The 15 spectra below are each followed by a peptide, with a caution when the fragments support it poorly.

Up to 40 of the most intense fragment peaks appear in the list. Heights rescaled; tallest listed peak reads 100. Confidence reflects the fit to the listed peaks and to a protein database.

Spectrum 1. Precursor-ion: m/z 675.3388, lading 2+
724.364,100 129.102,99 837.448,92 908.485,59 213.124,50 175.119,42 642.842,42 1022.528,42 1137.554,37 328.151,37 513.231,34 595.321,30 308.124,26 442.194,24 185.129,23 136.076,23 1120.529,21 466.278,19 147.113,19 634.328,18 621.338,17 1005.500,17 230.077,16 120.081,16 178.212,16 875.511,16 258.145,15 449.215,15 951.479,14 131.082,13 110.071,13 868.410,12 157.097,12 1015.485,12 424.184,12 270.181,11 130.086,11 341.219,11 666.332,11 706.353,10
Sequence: no confident match

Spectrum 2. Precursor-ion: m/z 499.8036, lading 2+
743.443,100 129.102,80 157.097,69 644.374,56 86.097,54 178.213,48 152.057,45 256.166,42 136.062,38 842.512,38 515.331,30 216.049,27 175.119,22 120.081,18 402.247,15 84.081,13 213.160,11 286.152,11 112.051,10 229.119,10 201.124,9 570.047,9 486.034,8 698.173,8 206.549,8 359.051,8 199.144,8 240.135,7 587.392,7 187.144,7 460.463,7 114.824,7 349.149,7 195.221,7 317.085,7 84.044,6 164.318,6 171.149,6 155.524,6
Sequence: [+42.0106]-IVVEIVQR as its M+1 isotope
Est. probability: 90%
Modifications: acetylation on the N-terminus
Peak annotations: 743.443 [y6+], 644.374 [y5+], 86.097 [immonium L/I], 842.512 [y7+], 515.331 [y4+], 175.119 [y1+], 402.247 [y3+], 286.152 [y2-NH3+], 84.044 [immonium E-H2O]

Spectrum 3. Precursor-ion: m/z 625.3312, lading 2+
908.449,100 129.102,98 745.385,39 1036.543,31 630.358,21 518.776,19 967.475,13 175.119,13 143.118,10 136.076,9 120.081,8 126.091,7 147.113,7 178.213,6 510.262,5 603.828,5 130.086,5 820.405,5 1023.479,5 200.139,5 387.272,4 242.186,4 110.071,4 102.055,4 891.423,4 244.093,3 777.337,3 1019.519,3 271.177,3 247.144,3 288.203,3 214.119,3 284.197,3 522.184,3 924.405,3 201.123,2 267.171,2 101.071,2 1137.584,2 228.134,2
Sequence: [+42.0106]-GIKYDNEVIR as its M+1 isotope
Est. probability: 90%
Modifications: acetylation on the N-terminus
Peak annotations: 908.449 [y7+], 745.385 [y6+], 1036.543 [y8+], 630.358 [y5+], 518.776 [y8++], 175.119 [y1+], 136.076 [immonium Y], 510.262 [y8-NH3++], 387.272 [y3+], 242.186 [IK internal], 102.055 [immonium E], 891.423 [y7-NH3+], 244.093 [NE internal], 1019.519 [y8-NH3+], 271.177 [y2-NH3+], 288.203 [y2+], 522.184 [YDNE internal]

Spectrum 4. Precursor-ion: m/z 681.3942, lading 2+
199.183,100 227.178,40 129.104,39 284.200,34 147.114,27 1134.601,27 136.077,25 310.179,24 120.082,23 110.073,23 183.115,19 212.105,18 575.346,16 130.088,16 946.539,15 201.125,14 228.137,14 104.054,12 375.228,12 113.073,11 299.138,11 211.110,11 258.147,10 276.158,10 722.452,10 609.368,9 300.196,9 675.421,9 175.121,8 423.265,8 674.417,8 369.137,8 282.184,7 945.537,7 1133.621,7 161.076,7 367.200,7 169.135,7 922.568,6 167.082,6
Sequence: LNPNSLLSVIYK as its M+1 isotope
Est. probability: 60%
Alternatives: LNPN[+0.9840]SLLSVIYK 25%
The extra dalton could be deamidation or an isotope peak.
Peak annotations, taking the likeliest candidate: 129.104 [y1-H2O+], 147.114 [y1+], 136.077 [immonium Y], 310.179 [y2+], 130.088 [y1-NH3+], 228.137 [b2+], 299.138 [PNS internal], 211.110 [b2-NH3+], 722.452 [y6+], 609.368 [y5+], 300.196 [LSV internal], 423.265 [y3+], 282.184 [LSV-H2O internal], 922.568 [y8+]

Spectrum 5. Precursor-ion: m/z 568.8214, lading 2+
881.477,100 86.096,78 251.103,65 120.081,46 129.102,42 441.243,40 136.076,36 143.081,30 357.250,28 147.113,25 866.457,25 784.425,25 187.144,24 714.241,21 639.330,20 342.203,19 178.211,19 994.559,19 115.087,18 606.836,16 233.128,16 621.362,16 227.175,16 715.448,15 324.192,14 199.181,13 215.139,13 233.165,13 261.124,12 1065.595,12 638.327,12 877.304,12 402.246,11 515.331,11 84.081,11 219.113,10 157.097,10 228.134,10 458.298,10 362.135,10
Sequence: [+42.0106]-VIPYYTPLK as its M+1 isotope
Est. probability: 90%
Modifications: acetylation on the N-terminus
Peak annotations: 881.477 [y7+], 86.096 [immonium L/I], 129.102 [y1-H2O+], 441.243 [y7++], 136.076 [immonium Y], 357.250 [y3+], 147.113 [y1+], 784.425 [y6+], 994.559 [y8+], 233.128 [PY-CO internal], 621.362 [y5+], 227.175 [a2+], 261.124 [PY internal], 84.081 [immonium K-NH3], 458.298 [y4+]

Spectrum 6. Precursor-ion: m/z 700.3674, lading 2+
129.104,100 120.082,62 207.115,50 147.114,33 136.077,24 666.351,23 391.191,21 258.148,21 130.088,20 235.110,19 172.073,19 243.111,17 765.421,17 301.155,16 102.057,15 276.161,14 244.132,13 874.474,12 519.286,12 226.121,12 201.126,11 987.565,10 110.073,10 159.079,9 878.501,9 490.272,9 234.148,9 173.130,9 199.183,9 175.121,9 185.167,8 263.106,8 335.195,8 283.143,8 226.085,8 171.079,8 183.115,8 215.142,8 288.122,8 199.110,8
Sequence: no confident match

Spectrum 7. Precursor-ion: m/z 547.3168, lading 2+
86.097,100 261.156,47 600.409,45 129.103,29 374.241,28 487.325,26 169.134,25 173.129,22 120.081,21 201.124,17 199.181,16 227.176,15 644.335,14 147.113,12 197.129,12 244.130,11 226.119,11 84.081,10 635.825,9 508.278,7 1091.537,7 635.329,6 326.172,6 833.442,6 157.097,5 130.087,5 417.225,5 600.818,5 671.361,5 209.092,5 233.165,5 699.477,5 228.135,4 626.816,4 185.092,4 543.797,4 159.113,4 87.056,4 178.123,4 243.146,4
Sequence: unknown

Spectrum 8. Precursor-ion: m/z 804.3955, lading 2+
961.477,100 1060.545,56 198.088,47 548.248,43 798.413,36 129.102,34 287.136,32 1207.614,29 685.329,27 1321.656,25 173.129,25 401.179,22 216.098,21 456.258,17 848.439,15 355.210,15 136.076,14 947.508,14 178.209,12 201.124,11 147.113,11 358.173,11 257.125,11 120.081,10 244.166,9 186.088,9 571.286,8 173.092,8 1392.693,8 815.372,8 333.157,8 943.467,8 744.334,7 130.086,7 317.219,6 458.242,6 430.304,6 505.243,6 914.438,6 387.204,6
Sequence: [+42.0106]-TAANFVYINDTHAK as its M+1 isotope
Est. probability: 90%
Alternatives: [+42.0106]-TAAN[+0.9840]FVYINDTHAK 10%
The extra dalton could be deamidation or an isotope peak.
Modifications: acetylation on the N-terminus
Peak annotations, taking the likeliest candidate: 961.477 [y8+], 1060.545 [y9+], 798.413 [y7+], 129.102 [y1-H2O+], 1207.614 [y10+], 685.329 [y6+], 1321.656 [y11+], 456.258 [y4+], 355.210 [y3+], 136.076 [immonium Y], 201.124 [y2-NH3+], 147.113 [y1+], 257.125 [AAN internal], 120.081 [immonium F], 186.088 [AN internal], 571.286 [y5+], 1392.693 [y12+], 333.157 [ANF internal], 943.467 [y8-H2O+], 130.086 [y1-NH3+]

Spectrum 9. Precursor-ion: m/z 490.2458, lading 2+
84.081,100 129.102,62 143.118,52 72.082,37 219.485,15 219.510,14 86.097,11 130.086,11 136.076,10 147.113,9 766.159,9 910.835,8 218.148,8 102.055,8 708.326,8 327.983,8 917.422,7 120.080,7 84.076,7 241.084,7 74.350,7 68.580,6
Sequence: unidentified

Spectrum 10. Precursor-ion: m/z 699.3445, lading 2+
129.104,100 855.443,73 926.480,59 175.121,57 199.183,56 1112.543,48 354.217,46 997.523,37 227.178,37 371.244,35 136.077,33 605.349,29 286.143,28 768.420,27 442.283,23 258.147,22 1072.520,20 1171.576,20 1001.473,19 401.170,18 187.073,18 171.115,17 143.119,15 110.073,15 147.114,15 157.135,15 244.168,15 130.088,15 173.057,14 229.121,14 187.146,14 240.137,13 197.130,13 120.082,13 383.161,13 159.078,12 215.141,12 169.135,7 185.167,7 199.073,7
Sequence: no confident match

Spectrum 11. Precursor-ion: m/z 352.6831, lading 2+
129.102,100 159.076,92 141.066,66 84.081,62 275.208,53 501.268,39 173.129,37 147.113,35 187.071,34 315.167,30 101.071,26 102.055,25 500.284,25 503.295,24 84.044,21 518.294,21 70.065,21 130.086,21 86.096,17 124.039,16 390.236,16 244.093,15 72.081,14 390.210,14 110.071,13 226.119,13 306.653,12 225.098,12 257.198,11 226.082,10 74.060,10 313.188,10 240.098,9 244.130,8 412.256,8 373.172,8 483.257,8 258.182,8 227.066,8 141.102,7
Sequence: unidentified

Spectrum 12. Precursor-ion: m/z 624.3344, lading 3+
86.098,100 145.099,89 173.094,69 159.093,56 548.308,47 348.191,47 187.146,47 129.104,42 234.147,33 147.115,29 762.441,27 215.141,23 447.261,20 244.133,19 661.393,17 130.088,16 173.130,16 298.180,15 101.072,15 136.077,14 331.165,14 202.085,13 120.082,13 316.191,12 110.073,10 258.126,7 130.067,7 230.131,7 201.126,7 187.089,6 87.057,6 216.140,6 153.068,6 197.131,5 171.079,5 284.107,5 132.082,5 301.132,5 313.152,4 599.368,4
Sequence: unassigned

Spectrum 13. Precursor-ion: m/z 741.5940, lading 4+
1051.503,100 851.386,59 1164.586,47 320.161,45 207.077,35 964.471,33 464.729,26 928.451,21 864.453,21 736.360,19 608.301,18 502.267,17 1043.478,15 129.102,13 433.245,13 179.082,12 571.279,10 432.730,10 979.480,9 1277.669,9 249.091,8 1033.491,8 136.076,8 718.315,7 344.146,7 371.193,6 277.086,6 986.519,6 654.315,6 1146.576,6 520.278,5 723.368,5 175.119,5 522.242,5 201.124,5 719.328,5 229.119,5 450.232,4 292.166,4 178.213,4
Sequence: no peptide assigned

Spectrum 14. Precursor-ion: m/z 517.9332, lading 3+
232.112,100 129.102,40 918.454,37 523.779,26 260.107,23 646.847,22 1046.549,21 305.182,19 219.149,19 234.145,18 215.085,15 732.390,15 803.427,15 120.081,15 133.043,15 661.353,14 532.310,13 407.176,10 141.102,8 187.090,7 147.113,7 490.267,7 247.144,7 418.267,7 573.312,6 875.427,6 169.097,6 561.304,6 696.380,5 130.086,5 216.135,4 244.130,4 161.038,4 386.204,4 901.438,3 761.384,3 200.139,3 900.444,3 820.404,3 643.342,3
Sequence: C[+57.0215]VFVKDAAENIASK
Est. probability: 99%
Modifications: carbamidomethylation on C1
Peak annotations: 232.112 [a2+], 129.102 [y1-H2O+], 918.454 [y9+], 523.779 [y10++], 260.107 [b2+], 646.847 [y12++], 1046.549 [y10+], 305.182 [y3+], 219.149 [VF-CO internal], 234.145 [y2+], 732.390 [y7+], 803.427 [y8+], 120.081 [immonium F], 133.043 [a1+], 661.353 [y6+], 532.310 [y5+], 407.176 [b3+], 147.113 [y1+], 490.267 [FVKD internal], 247.144 [VF internal], 418.267 [y4+], 573.312 [y11++], 696.380 [y13++], 130.086 [y1-NH3+], 216.135 [y2-H2O+], 244.130 [KD internal], 386.204 [KDAA internal], 901.438 [y9-H2O+ 13C], 900.444 [y9-H2O+], 820.404 [b7+], 643.342 [y6-H2O+]

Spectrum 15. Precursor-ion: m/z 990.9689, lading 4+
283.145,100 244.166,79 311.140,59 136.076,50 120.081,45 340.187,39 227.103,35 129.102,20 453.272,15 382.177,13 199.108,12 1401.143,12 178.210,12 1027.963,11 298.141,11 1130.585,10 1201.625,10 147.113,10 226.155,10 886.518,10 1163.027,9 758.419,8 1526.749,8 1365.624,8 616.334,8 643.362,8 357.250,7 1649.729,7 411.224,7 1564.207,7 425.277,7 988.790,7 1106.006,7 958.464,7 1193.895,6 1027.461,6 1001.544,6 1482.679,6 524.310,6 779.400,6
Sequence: FYAPELLYYANKYN[+0.9840]GVFQEC[+57.0215]C[+57.0215]QAEDKGAC[+57.0215]LLPK
Est. probability: 50%
Alternatives: FYAPELLYYANKYNGVFQEC[+57.0215]C[+57.0215]QAEDKGAC[+57.0215]LLPK as its M+1 isotope 25%; FYAPELLYYANKYNGVFQ[+0.9840]EC[+57.0215]C[+57.0215]QAEDKGAC[+57.0215]LLPK 5%
Peak annotations, taking the likeliest candidate: 283.145 [a2+], 244.166 [y2+], 311.140 [b2+], 136.076 [immonium Y], 120.081 [immonium F], 340.187 [PEL internal], 227.103 [PE internal], 129.102 [y1-H2O+], 453.272 [PELL internal], 382.177 [b3+], 199.108 [PE-CO internal], 1401.143 [y24++], 1027.963 [y17++ 13C], 298.141 [APE internal], 1130.585 [y10+], 1201.625 [y11+], 147.113 [y1+], 226.155 [y2-H2O+], 886.518 [y8+], 1163.027 [y20++], 758.419 [y7+], 1365.624 [y23++], 616.334 [PELLY internal], 357.250 [y3+], 411.224 [APEL internal], 1564.207 [y26++], 988.790 [y25+++], 1193.895 [y30+++], 1027.461 [y17++], 1001.544 [y9+], 1482.679 [y25++], 779.400 [PELLYY internal]

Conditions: Source species: Borreliella burgdorferi.